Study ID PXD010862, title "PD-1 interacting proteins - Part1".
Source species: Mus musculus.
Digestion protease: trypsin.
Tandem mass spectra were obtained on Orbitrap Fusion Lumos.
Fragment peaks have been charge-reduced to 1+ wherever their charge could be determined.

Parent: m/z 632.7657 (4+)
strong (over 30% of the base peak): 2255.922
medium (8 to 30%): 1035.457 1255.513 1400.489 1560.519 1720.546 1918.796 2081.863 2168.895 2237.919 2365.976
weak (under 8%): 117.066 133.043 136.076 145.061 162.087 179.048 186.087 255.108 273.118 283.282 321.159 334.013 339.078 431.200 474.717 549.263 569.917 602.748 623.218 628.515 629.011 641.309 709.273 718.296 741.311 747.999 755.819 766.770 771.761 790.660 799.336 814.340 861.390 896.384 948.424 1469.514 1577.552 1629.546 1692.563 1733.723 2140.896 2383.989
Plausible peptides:
1. SGQSSYGQHS(fo)SGSSQSSGYGQHGSR: tentative
2. SGQS(fo)SYGQHSSGSSQSSGYGQHGSR: speculative
3. SGQSSYGQHSSGSS(fo)QSSGYGQHGSR: speculative
4. SGQSSYGQHSS(fo)GSSQSSGYGQHGSR: speculative
The fragments leave the site open.
Peak annotations, taking the likeliest candidate:
mz,ion
117.07,a2
136.08,imm Y
145.06,b2
186.09,int. GQ
255.11,b3-18
273.12,b3
321.16,y6(2+)
431.20,y8(2+)
474.72,y9(2+)
628.52,precursor-17(4+)
641.31,y6
741.31,y15(2+)
814.34,y24(3+)
861.39,y8
948.42,y9
1035.46,y10
1733.72,y17
1918.80,y19
2081.86,y20
2168.90,y21
2237.92,y22-18
2255.92,y22
2365.98,y23-18
2383.99,y23